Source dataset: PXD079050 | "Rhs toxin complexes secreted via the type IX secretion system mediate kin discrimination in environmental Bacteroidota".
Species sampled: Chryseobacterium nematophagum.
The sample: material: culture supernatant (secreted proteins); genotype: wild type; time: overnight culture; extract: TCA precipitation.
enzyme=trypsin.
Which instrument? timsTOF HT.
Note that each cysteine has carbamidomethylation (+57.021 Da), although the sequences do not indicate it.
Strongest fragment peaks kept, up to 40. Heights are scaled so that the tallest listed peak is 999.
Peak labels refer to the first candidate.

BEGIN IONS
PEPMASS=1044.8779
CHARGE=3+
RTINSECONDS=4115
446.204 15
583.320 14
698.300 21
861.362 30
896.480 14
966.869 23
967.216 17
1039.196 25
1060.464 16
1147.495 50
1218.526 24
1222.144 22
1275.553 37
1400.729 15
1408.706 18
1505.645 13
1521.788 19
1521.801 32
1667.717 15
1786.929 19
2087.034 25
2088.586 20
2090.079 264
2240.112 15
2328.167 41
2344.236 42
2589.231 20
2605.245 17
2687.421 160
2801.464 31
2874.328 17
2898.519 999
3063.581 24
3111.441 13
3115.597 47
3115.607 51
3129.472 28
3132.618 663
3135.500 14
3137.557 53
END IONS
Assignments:
y22	2344.236
y23++	1222.144
y25	2687.421
y26	2801.464
y27	2898.519
b4	446.204
precursor-NH3+++	1039.196
precursor	3132.618
ID: AYPNPFVDEVTISDIANVNKVLVN(deam)DISGK (long shot, 20%); else AYPNPFVDEVTISDIANVN(deam)KVLVNDISGK (long shot, 15%); else AYPNPFVDEVTISDIAN(deam)VNKVLVNDISGK (long shot, 15%)
Precursor neutral mass: 3131.612 Da